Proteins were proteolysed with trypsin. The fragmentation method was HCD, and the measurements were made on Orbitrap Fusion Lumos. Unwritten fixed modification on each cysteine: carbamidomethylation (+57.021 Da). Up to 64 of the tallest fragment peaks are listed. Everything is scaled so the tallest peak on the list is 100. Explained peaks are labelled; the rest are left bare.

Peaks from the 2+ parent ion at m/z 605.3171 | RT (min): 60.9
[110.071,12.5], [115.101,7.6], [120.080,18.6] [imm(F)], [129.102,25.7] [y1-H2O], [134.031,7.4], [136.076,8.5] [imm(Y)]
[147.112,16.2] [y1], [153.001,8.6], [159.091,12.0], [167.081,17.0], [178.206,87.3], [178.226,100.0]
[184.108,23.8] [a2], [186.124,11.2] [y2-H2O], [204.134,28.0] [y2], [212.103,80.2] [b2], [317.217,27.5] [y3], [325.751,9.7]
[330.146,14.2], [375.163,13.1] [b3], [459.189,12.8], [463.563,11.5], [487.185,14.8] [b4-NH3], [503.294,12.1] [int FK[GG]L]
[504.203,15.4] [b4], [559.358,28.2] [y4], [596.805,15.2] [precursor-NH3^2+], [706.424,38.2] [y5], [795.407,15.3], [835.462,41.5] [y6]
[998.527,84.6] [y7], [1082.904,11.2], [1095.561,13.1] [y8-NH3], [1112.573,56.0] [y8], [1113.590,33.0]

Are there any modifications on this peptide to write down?
Yes. The peptide carries the following: a diglycine remnant of ubiquitin on K6.

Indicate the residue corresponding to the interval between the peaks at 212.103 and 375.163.
Observed difference: 163.060. Matching residue: tyrosine (Y). Residue mass: 163.063.

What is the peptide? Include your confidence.
PNYEFK[GG]LGK
P(correct): 99%

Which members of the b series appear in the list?
b2, b3 and b4.

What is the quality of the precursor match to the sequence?
Since the calculated m/z is 605.3168, the error works out to +0.6 ppm.